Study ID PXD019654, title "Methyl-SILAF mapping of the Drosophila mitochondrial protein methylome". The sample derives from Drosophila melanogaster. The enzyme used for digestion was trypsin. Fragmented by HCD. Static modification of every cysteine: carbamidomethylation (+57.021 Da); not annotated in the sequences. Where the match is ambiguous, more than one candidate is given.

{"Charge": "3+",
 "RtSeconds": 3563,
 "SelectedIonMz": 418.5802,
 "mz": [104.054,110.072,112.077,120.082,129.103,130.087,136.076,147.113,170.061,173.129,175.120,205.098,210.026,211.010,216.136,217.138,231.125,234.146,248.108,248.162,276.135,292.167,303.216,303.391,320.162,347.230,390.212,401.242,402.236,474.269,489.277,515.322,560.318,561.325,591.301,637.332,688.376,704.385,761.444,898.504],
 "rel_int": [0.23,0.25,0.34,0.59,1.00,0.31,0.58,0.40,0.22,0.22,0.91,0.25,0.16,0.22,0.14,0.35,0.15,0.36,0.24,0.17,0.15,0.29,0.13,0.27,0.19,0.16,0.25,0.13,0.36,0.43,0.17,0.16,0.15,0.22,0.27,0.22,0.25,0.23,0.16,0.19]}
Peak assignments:
110.072,imm. H
129.103,y(1)-18
130.087,y(1)-17
147.113,y(1)
216.136,y(2)-18
234.146,y(2)
347.230,y(3)
561.325,y(5)
761.444,y(7)
898.504,y(8)
Best match: INKHSIDVISK - secure
Monoisotopic mass: 1252.7139 Da
Mass error: +3.9 ppm
Explained intensity: 28%
Backbone bonds with an ion: 6 of 10
Protein's organism: Drosophila melanogaster
Residues whose order the peaks leave open: I1-K3, S5-I6, D7-V8